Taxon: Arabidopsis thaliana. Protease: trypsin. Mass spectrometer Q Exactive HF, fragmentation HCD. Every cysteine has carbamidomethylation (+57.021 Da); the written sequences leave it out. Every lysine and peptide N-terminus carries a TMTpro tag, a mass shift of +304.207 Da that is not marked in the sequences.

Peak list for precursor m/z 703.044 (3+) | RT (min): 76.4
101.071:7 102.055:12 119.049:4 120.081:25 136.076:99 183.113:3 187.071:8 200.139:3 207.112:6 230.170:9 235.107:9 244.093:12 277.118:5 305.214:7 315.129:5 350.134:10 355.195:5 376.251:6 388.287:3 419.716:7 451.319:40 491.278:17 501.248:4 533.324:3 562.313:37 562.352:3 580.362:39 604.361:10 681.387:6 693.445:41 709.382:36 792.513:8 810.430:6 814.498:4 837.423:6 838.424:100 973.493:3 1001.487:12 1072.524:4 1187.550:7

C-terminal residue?
Lysine (K)

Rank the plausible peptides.
ADAFEYADQVLEK
How sure: high

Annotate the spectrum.
101.071 immonium Q, 102.055 immonium E, 120.081 immonium F, 136.076 immonium Y, 187.071 internal DA, 207.112 internal YA-CO, 235.107 internal YA, 244.093 internal DQ, 277.118 internal FE, 305.214 intact tag, 315.129 internal ADQ, 350.134 internal YAD, 376.251 b1, 451.319 y1, 491.278 b2, 562.313 b3, 562.352 y2-H2O, 580.362 y2, 681.387 a4, 693.445 y3, 709.382 b4, 792.513 y4, 810.430 a5, 838.424 b5, 973.493 a6, 1001.487 b6, 1072.524 b7, 1187.550 b8

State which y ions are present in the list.
y1, y2, y3 and y4.

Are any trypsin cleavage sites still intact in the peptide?
No site was missed.